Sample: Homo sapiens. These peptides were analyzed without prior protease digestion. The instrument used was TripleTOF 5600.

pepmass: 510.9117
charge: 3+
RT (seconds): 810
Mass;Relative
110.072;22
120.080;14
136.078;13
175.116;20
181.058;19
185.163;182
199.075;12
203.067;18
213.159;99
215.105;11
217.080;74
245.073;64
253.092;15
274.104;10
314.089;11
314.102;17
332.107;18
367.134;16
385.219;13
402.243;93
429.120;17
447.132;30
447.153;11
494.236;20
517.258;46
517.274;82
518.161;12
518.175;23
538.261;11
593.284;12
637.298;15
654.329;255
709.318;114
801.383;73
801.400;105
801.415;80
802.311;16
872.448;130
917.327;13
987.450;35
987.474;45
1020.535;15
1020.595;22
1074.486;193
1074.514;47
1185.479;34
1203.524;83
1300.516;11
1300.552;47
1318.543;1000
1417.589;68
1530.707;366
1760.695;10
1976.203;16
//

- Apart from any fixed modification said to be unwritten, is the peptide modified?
  Nope.

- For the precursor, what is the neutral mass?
  In daltons, 1529.713, from (m/z − 1.00728) × 3.

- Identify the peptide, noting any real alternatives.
  LVDESDAFHDNLR
Match probability: 0.99

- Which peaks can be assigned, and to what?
  Imm-H: 110.072
Imm-F: 120.080
y1+: 175.116
a2+: 185.163
int. SD: 203.067
b2+: 213.159
int. ES: 217.080
int. HD: 253.092
int. SDA: 274.104
int. DES: 332.107
int. HDN: 367.134
y3-NH3+: 385.219
y3+: 402.243
int. DESD: 447.132
y8++: 494.236
y4+: 517.274
y5-NH3+: 637.298
y5+: 654.329
y12++: 709.318
y6+: 801.400
y7+: 872.448
y8+: 987.474
y9+: 1074.486
y10+: 1203.524
y11-H2O+: 1300.552
y11+: 1318.543
p+: 1530.707

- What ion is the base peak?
  m/z 1318.543 is identified as y11+, representing the last 11 residues (DESDAFHDNLR), charge 1+.

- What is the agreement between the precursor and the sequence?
  A theoretical m/z of 510.9110 puts the error at +1.5 ppm.

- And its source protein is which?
  Serglycin (SRGN, P10124), residues 122 to 134.